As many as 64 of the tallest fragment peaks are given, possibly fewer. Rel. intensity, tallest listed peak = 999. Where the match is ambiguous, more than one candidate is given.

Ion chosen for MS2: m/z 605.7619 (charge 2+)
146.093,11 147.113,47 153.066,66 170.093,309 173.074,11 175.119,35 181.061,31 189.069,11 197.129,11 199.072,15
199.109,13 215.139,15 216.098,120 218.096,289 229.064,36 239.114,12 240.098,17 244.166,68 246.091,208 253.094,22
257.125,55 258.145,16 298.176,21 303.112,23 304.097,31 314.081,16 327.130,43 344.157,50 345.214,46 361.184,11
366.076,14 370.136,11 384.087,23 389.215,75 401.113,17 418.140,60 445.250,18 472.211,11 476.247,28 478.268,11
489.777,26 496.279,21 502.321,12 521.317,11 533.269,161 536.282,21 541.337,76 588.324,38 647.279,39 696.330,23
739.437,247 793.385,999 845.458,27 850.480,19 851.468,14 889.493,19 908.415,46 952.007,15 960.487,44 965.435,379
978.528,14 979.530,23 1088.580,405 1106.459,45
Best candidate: NMGDPYGSGGQK (very strong, 99%)
Molecular formula: C49H75N15O19S
Error: +0.7 ppm
Share of listed intensity explained: 53%
Bond coverage: 8 of 11
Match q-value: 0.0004
Organism: Mus musculus
Observed mass: 1209.509 Da
Labelled peaks: y8 793.385, y10 965.435, a2 218.096, b2 246.091, y6 533.269, y4 389.215, b4 418.140, y1 147.113, y9 908.415, b2-NH3 229.064, internal-MGD 304.097, y5 476.247, y7 696.330, b3 303.112, b4-NH3 401.113, y2-NH3 258.145, internal-MG 189.069

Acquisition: The sample was sourced from Mus musculus. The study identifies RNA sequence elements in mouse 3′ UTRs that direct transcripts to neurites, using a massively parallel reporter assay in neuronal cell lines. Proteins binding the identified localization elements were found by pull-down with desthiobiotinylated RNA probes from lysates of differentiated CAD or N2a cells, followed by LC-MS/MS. Recorded for this sample: material: RNA pull-down eluate from differentiated neuronal cell lysate; extract: desthiobiotinylated RNA affinity purification. The digest was prepared with trypsin. The instrument used was Q Exactive HF. These are deconvoluted peaks, so an ion of higher charge, the precursor included, can appear at its 1+ m/z.